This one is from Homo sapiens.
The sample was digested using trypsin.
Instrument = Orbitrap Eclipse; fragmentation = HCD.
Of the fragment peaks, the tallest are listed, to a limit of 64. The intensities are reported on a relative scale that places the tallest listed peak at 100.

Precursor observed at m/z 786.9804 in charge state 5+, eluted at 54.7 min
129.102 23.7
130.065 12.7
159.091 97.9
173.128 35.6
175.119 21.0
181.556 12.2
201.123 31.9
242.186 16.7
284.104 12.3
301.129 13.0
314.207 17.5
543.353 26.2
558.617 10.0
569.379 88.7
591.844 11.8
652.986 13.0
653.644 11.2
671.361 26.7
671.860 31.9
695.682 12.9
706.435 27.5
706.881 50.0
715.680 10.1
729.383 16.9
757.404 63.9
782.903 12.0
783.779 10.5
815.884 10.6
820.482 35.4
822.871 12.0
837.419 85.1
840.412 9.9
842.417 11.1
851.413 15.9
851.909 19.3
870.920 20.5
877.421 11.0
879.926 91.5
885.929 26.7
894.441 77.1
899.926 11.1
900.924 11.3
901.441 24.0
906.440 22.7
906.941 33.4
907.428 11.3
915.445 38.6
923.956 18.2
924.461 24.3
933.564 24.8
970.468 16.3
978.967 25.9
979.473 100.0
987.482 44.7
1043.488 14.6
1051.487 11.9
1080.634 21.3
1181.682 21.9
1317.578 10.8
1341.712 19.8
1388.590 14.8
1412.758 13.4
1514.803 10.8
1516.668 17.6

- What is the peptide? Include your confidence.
  SIIKTPKTQDTEDDEGAQWNC(+57.02)TAC(+57.02)TFLNHPALIR (99%)

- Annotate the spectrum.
  159.091: Imm-W
173.128: a2
175.119: y1
201.123: b2
242.186: int(IK)
301.129: int(WN)
314.207: b3
543.353: b5
558.617: y14+++
569.379: y5
671.361: y11++
671.860: b12++
706.435: y6
706.881: y12++
729.383: b13++
757.404: y13++
820.482: y7
837.419: y14++
842.417: b15-H2O++
851.413: b15++
851.909: b15++ 13C
870.920: b16-H2O++
879.926: b16++
885.929: y15-NH3++
894.441: y15++
906.440: b17-H2O++
906.941: b17-NH3++
915.445: b17++
933.564: y8
970.468: b18-H2O++
978.967: y16-NH3++
979.473: b18++
987.482: y16++
1080.634: y9
1181.682: y10
1341.712: y11
1412.758: y12

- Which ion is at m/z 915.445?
  m/z 915.445, ion b17++, the first 17 residues (SIIKTPKTQDTEDDEGA), charge 2+.

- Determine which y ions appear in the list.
  y1, y5, y6, y7, y8, y9, y10, y11, y12, y13, y14, y15 and y16.

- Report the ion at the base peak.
  The annotation at m/z 979.473 is b18++, which stands for the first 18 residues (SIIKTPKTQDTEDDEGAQ), charge 2+.

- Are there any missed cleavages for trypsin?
  Missed cleavages: 2; C-terminal to K4 and K7.